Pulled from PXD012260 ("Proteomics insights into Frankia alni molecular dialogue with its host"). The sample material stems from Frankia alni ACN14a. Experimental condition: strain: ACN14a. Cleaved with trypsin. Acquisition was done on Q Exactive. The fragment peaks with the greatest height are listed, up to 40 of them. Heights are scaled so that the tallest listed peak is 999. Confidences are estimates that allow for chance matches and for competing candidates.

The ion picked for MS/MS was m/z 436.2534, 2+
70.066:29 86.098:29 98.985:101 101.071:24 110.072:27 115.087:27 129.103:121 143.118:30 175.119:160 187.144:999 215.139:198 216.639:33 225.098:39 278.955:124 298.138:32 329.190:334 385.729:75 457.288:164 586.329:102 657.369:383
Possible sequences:
1. TIAEKPGR - 99%
Modifications: none; Monoisotopic mass: 870.4923 Da; Precursor error: -0.1 ppm; Intensity explained: 82%; Cleavages seen: 6 of 7; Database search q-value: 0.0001; Protein's organism: Frankia alni; Precursor neutral mass: 870.492 Da; Residues whose order the peaks leave open: P6-G7
Explained peaks:
| m/z | ion |
|---|---|
| 70.066 | imm. P |
| 86.098 | imm. L/I |
| 175.119 | y(1) |
| 187.144 | a(2) |
| 215.139 | b(2) |
| 329.190 | y(3) |
| 385.729 | y(7)²⁺ |
| 457.288 | y(4) |
| 586.329 | y(5) |
| 657.369 | y(6) |